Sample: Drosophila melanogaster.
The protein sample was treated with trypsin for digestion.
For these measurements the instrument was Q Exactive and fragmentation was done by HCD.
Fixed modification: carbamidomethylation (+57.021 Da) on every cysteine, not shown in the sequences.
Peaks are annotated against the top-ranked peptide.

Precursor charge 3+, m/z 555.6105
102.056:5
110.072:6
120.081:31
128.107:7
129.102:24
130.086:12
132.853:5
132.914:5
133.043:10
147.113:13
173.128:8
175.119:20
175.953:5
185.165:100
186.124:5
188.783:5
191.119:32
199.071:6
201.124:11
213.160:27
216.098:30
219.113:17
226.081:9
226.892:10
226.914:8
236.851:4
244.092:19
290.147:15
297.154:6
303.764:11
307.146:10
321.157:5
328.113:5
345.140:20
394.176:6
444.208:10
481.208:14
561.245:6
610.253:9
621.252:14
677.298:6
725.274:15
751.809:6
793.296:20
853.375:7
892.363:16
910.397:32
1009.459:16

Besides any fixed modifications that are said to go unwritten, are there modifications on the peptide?
Negative.

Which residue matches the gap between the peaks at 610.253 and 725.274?
Gap: 115.021 | Match: aspartate (D) | Residue mass: 115.027

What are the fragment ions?
185.165 is a2, 910.397 is y8, 216.098 is internal TN, 213.160 is b2, 129.102 is y1-H2O, 345.140 is internal TNE, 244.092 is internal NE, 1009.459 is y9, 725.274 is y6, 481.208 is y4, 147.113 is y1, 130.086 is y1-NH3, 201.124 is internal VT, 307.146 is y2, 444.208 is internal VTNE, 133.043 is immonium C(cam), 610.253 is y5, 226.081 is internal NE-H2O, 173.128 is internal VT-CO, 853.375 is y7, 394.176 is y3, 677.298 is y12(2+), 561.245 is y10-NH3(2+), 186.124 is internal GK, 102.056 is immonium E

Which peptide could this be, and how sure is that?
VIVTNEVGKDESSCK (confidence 99%)